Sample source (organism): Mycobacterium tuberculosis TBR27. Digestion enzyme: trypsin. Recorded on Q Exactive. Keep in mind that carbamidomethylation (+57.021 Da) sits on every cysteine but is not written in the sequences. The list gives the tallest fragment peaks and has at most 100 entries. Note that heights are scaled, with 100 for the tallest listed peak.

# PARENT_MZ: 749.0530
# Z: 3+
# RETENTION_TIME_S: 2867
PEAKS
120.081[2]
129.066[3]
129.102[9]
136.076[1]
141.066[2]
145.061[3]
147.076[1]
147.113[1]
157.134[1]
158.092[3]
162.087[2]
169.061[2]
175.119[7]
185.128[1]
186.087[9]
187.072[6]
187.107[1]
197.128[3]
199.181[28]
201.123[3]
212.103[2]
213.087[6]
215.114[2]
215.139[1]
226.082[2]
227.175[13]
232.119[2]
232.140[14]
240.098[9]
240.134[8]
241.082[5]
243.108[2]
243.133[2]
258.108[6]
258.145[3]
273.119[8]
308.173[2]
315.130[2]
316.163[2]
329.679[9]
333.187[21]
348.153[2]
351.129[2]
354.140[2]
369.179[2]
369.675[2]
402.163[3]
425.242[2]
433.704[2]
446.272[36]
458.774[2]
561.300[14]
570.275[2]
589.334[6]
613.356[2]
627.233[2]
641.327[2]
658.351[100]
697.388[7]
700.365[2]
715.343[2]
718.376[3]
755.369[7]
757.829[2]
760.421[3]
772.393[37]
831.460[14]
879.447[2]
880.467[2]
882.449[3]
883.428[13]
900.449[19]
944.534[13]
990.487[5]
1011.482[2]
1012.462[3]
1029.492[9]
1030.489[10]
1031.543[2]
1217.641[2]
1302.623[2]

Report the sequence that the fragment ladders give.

The precursor ion at m/z 749.0530 carries charge 3+, so its neutral mass is 2244.137 Da.

The y series is read from the C-terminus and starts from water plus a proton (19.018):
y1 175.119: +156.101 = R
y2 232.140: +57.021 = G
y3 333.187: +101.047 = T
y4 446.272: +113.085 = L/I
y5 561.300: +115.028 = D
y6 658.351: +97.051 = P
y7 772.393: +114.042 = N
y8 900.449: +128.056 = Q
y9 1029.492: +129.043 = E
Beyond the last y ion, up to the whole peptide (MH+): 1215.65 = residues not identified by this step

b ladder as read from the N-terminus, with a proton (1.007) as the base:
b2 227.175: +226.168 = possibly L/I + L/I
b(n) 613.356: +386.181 = residues not identified by this step
b(n) 760.421: +147.065 = F
b(n) 831.460: +71.039 = A
b(n) 944.534: +113.074 = L/I

b 944.534 plus y 1029.492 differs from the neutral mass plus two protons by 272.13 = residues not identified by this step

Putting the steps together: {226.168}{386.181}FAL{272.13}EQNPDLTGR. This is not a full sequence. Mass does not tell L from I, so L stands for either.

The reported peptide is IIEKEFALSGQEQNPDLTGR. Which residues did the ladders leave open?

226.168: II, 226.168 by calculation
386.181: EKE, 386.180 by calculation
272.13: SGQ, 272.112 by calculation
The peptide's calculated mass is 2244.139 Da.

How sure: almost certain, 99%
Assignments: y6 (658.351), y7 (772.393), y4 (446.272), a2 (199.181), y3 (333.187), y8 (900.449), b7 (831.460), y2 (232.140), y5 (561.300), b8 (944.534), b2 (227.175), y8-NH3 (883.428), y9 isotope (1030.489), y9 (1029.492), internal GQ (186.087), y6++ (329.679), internal QE-H2O (240.098), internal SGQ (273.119), internal EK-H2O (240.134), y1 (175.119), y7-NH3 (755.369), internal PD (213.087), internal QE (258.108), internal LT-H2O (197.128), internal SG (145.061), internal EK (258.145), y8-H2O (882.449), y9-NH3 (1012.462), internal SGQE (402.163), internal LS (201.123), y1-NH3 (158.092), b6 (760.421), y9-H2O (1011.482), y6-NH3 (641.327), b5 (613.356), y10-H2O++ (570.275), internal GQE (315.130), internal EFA (348.153), internal QN (243.108), internal NP (212.103), y3-NH3 (316.163), F immonium (120.081), internal IE (243.133), y2-NH3 (215.114), internal AL-CO (157.134), internal LT (215.139), internal AL (185.128)